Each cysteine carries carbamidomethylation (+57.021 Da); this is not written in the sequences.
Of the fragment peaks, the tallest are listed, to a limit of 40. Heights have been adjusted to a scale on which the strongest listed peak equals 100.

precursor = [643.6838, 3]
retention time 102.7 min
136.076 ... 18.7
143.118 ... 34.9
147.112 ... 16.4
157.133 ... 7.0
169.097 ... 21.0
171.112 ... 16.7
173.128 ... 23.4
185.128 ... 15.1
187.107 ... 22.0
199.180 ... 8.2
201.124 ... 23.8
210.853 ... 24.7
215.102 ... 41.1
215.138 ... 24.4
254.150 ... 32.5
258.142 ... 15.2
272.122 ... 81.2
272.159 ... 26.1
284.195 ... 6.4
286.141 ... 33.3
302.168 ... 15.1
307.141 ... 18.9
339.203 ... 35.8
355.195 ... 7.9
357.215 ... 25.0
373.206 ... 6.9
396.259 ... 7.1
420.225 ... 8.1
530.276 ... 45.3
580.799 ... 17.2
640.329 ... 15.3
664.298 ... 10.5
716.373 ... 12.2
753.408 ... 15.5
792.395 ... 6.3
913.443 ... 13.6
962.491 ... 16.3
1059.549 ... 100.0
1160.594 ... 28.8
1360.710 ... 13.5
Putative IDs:
1. VDGILASITPGLKEDLCK - 99%
Mods: only the fixed ones; Calculated monoisotopic mass: 1928.0289 Da; Intensity explained: 81%; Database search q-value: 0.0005; Precursor neutral mass: 1928.030 Da; Residues the ladder does not order: V1-D2, S7-I8, G11-L12, E14-D15
Fragment ions:
  143.118 internal-GI-CO
  147.112 y1
  157.133 internal-LA-CO
  171.112 internal-GI
  173.128 internal-SI-CO
  185.128 internal-LA
  187.107 a2
  201.124 internal-SI
  215.102 b2
  215.138 internal-IT
  254.150 internal-LAS-H2O
  258.142 internal-KE
  272.122 b3
  272.159 internal-LAS
  284.195 internal-GIL
  286.141 internal-DGI
  302.168 internal-SIT
  307.141 y2
  373.206 internal-ASIT
  396.259 internal-PGLK
  420.225 y3
  530.276 y9^2
  580.799 y10^2
  640.329 internal-PGLKED
  664.298 y5
  716.373 y13^2
  792.395 y6
  962.491 y8
  1059.549 y9
  1160.594 y10
  1360.710 y12

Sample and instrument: Sample details: organism: human gut metagenome; material: feces. For digestion, trypsin was used. MS used: Q Exactive HF.